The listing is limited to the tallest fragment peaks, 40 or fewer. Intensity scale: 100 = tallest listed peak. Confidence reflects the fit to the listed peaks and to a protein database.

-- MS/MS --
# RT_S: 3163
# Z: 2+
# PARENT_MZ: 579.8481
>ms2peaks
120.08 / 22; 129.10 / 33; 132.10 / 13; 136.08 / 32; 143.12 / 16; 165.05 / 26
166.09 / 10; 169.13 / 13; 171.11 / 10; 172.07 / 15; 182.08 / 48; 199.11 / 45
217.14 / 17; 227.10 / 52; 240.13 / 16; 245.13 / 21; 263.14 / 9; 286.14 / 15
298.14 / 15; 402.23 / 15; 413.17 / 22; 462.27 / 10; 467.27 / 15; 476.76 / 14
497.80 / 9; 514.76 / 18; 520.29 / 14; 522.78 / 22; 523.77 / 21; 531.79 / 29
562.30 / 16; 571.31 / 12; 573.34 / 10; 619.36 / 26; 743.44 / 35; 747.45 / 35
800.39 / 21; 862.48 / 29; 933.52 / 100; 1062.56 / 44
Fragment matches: 132.10 (y1), 136.08 (imm. Y), 143.12 (a2), 171.11 (b2), 286.14 (y3-17), 462.27 (b4), 743.44 (b7)
Assignment: GLKYPALIGNL (prob. 80%)

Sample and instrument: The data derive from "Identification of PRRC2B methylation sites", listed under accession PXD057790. Organism(s): Homo sapiens. The study asks whether arginines in the RG-rich regions of the human RNA-binding protein PRRC2B are methylated. HA-tagged PRRC2B was immunoprecipitated from transfected HEK 293T cells, digested with chymotrypsin and analysed by LC-MS/MS to map methylated arginines. Sample conditions: strain: HEK 293T; extract: chymotrypsin digest. The sample was digested using chymotrypsin. Setup: Q Exactive, HCD.